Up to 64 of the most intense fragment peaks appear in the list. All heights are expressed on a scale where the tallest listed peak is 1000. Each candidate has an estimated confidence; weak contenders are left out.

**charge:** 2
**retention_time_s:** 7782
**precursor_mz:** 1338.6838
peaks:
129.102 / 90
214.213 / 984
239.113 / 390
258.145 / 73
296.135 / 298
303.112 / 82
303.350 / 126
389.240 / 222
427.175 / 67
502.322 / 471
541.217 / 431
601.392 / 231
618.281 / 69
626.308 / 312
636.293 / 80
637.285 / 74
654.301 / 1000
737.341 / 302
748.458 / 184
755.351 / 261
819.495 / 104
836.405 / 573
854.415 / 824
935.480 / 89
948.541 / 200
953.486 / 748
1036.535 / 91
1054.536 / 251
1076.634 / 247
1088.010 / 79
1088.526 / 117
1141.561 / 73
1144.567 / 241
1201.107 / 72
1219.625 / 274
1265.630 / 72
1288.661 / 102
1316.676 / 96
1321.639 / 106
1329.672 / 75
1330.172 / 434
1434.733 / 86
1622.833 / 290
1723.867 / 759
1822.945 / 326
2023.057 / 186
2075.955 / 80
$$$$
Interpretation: THGMNITVVTSTENDKEAFVLLEK
Est. probability: 99%
Modified residues: none
Formula: C116H190N30O40S
Error: +2.0 ppm
Share of listed intensity explained: 88%
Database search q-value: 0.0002
Stretches of unproven order: T1-H2, E13-D15
Labelled peaks:
654.301: b6
854.415: b8
1723.867: y15
953.486: b9
836.405: b8-H2O
502.322: y4
1330.172: precursor-NH3^2+
541.217: b5
239.113: b2
1822.945: y16
626.308: a6
737.341: b7-H2O
296.135: b3
1622.833: y14
1219.625: y22^2+
755.351: b7
1054.536: b10
1076.634: y9
1144.567: b21^2+
601.392: y5
389.240: y3
948.541: y8
2023.057: y18
748.458: y6
819.495: y7
1288.661: y11-NH3
1036.535: b10-H2O
129.102: y1-H2O
935.480: b9-H2O
1434.733: y12
303.112: internal GMN
636.293: b6-H2O
2075.955: b19
1088.010: b20^2+
1329.672: precursor-H2O^2+
637.285: b6-NH3
258.145: y2-H2O
1141.561: b11
1201.107: b22^2+
1265.630: b23^2+
427.175: b4

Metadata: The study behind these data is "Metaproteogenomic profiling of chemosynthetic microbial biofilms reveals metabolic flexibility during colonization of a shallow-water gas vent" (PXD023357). Conditions of this sample: organism: microbial mat metagenome (Epsilon- and Gammaproteobacteria); material: filamentous microbial biofilm; setting: shallow-water marine gas vent, about 3 m depth; extract: total protein, Laemmli buffer and urea, in-gel trypsin digest; method: label-free nanoLC-MS/MS, C18, Q Exactive HF, data-dependent acquisition. Enzymatic digestion was performed using trypsin.